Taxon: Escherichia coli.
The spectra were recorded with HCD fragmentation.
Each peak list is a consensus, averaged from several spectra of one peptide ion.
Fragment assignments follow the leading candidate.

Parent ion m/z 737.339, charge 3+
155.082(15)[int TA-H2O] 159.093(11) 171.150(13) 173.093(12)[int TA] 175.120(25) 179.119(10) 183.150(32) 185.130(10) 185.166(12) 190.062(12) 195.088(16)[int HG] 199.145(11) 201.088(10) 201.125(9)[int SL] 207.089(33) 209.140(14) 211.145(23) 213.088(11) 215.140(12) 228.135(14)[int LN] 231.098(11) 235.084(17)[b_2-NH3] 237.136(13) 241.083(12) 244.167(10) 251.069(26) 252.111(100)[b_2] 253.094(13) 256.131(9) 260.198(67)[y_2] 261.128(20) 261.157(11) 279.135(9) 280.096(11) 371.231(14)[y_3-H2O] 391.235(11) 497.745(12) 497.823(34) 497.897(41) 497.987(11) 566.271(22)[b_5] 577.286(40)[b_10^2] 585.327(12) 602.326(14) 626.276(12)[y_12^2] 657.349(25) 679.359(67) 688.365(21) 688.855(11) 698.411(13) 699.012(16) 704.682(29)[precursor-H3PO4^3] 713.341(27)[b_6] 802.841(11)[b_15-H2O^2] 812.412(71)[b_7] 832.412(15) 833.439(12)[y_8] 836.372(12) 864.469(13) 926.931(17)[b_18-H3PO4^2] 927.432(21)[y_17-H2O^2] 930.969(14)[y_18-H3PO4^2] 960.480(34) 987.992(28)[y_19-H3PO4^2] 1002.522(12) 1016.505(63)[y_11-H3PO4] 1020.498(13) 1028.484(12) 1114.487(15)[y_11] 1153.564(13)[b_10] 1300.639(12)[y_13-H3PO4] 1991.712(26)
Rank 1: HNSLNFVFHGGS(+79.97)GSTAQEIK (likely); HNSLNFVFHGGSGS(+79.97)TAQEIK (long shot); HNSLNFVFHGGSGST(+79.97)AQEIK (long shot)
Positional isomers that this scan does not fully resolve.
Source protein: Fructose-bisphosphate aldolase class 2 (fbaA, P0AB71)
Protein's organism: Escherichia coli